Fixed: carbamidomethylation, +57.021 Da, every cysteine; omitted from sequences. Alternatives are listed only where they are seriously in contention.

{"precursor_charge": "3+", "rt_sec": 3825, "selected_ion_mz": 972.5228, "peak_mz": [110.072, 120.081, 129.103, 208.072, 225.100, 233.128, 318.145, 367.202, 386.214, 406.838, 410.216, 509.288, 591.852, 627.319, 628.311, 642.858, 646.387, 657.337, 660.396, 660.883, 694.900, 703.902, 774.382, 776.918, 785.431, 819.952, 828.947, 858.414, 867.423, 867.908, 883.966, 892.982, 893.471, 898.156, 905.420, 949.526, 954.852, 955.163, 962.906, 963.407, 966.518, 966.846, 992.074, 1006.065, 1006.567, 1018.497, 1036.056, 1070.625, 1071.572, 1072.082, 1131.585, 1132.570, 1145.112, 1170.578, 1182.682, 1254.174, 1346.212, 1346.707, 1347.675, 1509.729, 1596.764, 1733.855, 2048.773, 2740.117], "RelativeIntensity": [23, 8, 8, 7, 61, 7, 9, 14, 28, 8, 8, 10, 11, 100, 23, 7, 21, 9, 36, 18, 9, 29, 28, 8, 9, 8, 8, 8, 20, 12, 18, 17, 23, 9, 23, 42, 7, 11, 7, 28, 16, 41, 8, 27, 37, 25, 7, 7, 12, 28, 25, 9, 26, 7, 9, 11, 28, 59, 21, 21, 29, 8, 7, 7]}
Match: SHGKVKAFITLHSYSQLLMFPYGYK
Est. probability: 0.99
Modified residues: none
Elemental formula: C139H207N33O34S
Bonds covered: 14 of 24
Taxon: Homo sapiens
Measured neutral mass: 2914.547 Da
Identified fragments: 367.202 -> y(3); 627.319 -> y(5); 774.382 -> y(6); 905.420 -> y(7); 1018.497 -> y(8); 1131.585 -> y(9); 1346.707 -> y(11); 1509.729 -> y(12); 1596.764 -> y(13); 1733.855 -> y(14); 867.423 -> y(14)^2+; 1346.212 -> y(23)^2+; 225.100 -> b(2); 410.216 -> b(4); 509.288 -> b(5); 1182.682 -> b(11); 591.852 -> b(11)^2+; 660.396 -> b(12)^2+; 703.902 -> b(13)^2+; 785.431 -> b(14)^2+; 828.947 -> b(15)^2+; 892.982 -> b(16)^2+; 949.526 -> b(17)^2+; 1006.065 -> b(18)^2+; 1071.572 -> b(19)^2+; 1145.112 -> b(20)^2+; 129.103 -> y(1)-H2O; 858.414 -> y(14)-H2O^2+; 694.900 -> b(13)-H2O^2+; 776.918 -> b(14)-NH3^2+; 819.952 -> b(15)-H2O^2+; 883.966 -> b(16)-H2O^2+; 966.518 -> p-H2O^3+; 966.846 -> p-NH3^3+; 318.145 -> internal PYG; 110.072 -> imm(H); 120.081 -> imm(F); 1006.567 -> b(18)^2+ 13C; 1072.082 -> b(19)^2+ 13C

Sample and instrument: Origin (species): Homo sapiens. Enzyme: trypsin. Method used for fragmentation: HCD.